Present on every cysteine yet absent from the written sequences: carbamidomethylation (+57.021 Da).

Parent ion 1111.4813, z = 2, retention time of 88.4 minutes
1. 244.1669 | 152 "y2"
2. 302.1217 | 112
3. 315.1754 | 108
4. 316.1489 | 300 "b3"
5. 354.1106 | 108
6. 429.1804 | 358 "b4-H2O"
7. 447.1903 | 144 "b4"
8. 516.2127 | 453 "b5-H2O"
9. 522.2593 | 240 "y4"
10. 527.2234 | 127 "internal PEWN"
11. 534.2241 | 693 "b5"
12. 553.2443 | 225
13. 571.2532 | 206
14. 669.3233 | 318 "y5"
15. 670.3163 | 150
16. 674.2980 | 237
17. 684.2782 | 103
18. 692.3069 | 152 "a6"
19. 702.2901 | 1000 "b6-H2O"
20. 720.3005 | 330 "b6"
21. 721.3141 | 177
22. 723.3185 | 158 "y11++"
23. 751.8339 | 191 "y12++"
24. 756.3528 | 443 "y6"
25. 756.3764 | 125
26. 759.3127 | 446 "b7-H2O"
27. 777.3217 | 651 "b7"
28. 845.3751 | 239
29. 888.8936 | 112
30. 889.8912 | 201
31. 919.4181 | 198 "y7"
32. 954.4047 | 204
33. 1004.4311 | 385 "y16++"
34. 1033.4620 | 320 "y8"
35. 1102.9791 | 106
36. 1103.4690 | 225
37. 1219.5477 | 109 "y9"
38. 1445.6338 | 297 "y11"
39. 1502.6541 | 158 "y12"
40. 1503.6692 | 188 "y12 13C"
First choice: DVTMSWGPEWNYSFYDPK
Conf.: high, 99%
Formula: C104H136N22O31S | Backbone bonds with an ion: 13 of 17 | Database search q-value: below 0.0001 | Source protein: Glycosyl hydrolase family 13 catalytic domain-containing protein (EDS130_LOCUS26417, A0A814MS00) | Measured neutral mass: 2220.948 Da | Order not fixed by the main ion series: D1-V2, P8-E9, Y15-D16, P17-K18

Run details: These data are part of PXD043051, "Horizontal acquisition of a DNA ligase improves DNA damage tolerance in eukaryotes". The analysed material came from Adineta vaga. Experimental condition: material: whole animal soluble protein extract. Digestion: trypsin. Analysis was carried out on timsTOF Pro.